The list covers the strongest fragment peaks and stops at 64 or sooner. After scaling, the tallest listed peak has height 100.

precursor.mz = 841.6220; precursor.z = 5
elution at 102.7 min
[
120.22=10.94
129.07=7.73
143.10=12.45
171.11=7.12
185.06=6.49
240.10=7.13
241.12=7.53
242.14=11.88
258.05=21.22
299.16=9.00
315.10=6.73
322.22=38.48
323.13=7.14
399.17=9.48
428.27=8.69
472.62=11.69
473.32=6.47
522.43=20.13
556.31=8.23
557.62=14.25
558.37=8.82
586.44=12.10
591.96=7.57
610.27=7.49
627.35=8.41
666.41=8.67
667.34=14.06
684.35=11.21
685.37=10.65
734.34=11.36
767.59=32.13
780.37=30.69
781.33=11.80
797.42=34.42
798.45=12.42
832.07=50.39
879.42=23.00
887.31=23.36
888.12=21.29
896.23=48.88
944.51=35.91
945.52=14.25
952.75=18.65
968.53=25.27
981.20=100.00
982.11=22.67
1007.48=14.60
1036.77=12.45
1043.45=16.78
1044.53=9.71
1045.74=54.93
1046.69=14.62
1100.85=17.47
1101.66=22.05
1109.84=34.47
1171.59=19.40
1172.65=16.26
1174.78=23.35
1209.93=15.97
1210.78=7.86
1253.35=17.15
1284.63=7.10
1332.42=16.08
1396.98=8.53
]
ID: LAGGNDVGIFVAGIQEGTSAEQEGLQEGDQILKVNTQDFR (prob. 99%)
Mods: none
Calculated monoisotopic mass: 4203.0720 Da
Error: +0.4 ppm
Intensity explained: 70%
Protein: Tight junction protein 2 (Tjp2, Q9Z0U1)
Residues: 505-544
Measured neutral mass: 4203.074 Da
Order not shown by the fragments: L1-A2, N5-V7, A12-G13, G17-T18, A20-E21, G28-L32, T36-D38, F39-R40
Fragment annotation: y17 2+ 981.20, y18 2+ 1045.74, y14 2+ 832.07, y15 2+ 896.23, y2 322.22, b10 944.51, y19 2+ 1109.84, b9 797.42, y13 2+ 767.59, y6 780.37, y7 879.42, b11 2+ 522.43, b13 1171.59, y16 2+ 952.75, y22 2+ 1253.35, b11 1043.45, b13 isotope 1172.65, y24 2+ 1332.42, y21 2+ 1209.93, y8 1007.48, b10 isotope 945.52, b8-NH3 667.34, b9 isotope 798.45, b13 2+ 586.44, b3 242.14, y6 isotope 781.33, b8 684.35, immonium F 120.22, b11 isotope 1044.53, b9 2+ 399.17, b4 299.16, y5 666.41, y25 2+ 1396.98, b7 627.35, b7-NH3 610.27, b14 1284.63, b2 185.06

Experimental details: Sampled organism(s): Mus musculus. Experimental condition: strain: TX1072 female embryonic stem cell line or derived clone; material: embryonic stem cell nuclear extract; extract: anti-FLAG immunoprecipitation, on-bead digest. Digestion protease: trypsin. MS instrument: Orbitrap Fusion | fragmentation: HCD. Fragment m/z values are accurate only to about 0.5.